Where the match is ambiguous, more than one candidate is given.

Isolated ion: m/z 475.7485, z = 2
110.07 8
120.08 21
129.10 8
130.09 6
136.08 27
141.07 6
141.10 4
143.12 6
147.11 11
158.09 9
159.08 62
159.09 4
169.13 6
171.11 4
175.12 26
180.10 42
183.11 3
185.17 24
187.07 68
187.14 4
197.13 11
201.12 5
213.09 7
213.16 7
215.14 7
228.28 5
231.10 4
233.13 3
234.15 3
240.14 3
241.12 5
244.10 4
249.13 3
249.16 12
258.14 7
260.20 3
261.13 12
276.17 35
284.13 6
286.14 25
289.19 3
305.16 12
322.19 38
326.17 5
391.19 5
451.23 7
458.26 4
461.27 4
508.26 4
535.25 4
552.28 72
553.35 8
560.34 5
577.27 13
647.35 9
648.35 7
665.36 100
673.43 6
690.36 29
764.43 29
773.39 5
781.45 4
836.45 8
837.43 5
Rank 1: DAVLTEFR (90%)
Modifications: none
Chemical formula: C42H67N11O14
Precursor error: -4.7 ppm
Intensity explained: 62%
Backbone bonds with an ion: 6 of 7
Neutral mass: 949.482 Da
Order not fixed by the main ion series: D1-A2
Fragment annotation:
110.07 8 unknown
120.08 21 immonium F
129.10 8 unknown
130.09 6 unknown
136.08 27 unknown
141.07 6 unknown
141.10 4 unknown
143.12 6 int(AV-CO)
147.11 11 unknown
158.09 9 y(1)-NH3+
159.08 62 a(2)+
159.09 4 unknown
169.13 6 unknown
171.11 4 int(AV)
175.12 26 y(1)+
180.10 42 unknown
183.11 3 unknown
185.17 24 int(VL-CO)
187.07 68 b(2)+
187.14 4 int(LT-CO)
197.13 11 int(LT-H2O)
201.12 5 unknown
213.09 7 int(TE-H2O)
213.16 7 int(VL)
215.14 7 int(LT)
228.28 5 unknown
231.10 4 int(TE)
233.13 3 unknown
234.15 3 unknown
240.14 3 unknown
241.12 5 unknown
244.10 4 unknown
249.13 3 unknown
249.16 12 unknown
258.14 7 a(3)+
260.20 3 unknown
261.13 12 unknown
276.17 35 unknown
284.13 6 unknown
286.14 25 b(3)+
289.19 3 unknown
305.16 12 y(2)-NH3+
322.19 38 y(2)+
326.17 5 unknown
391.19 5 unknown
451.23 7 y(3)+
458.26 4 unknown
461.27 4 unknown
508.26 4 unknown
535.25 4 y(4)-NH3+
552.28 72 y(4)+
553.35 8 unknown
560.34 5 unknown
577.27 13 unknown
647.35 9 y(5)-H2O+
648.35 7 unknown
665.36 100 y(5)+
673.43 6 unknown
690.36 29 unknown
764.43 29 y(6)+
773.39 5 unknown
781.45 4 unknown
836.45 8 unknown
837.43 5 unknown

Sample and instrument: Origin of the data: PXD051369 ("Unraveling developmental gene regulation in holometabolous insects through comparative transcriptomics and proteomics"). Organism(s): Bombyx mori. The sample: material: whole animal; time: egg, freshly laid (white); stage: egg. Proteolysis: trypsin. Fragmentation by HCD; spectra measured on Orbitrap Exploris 480.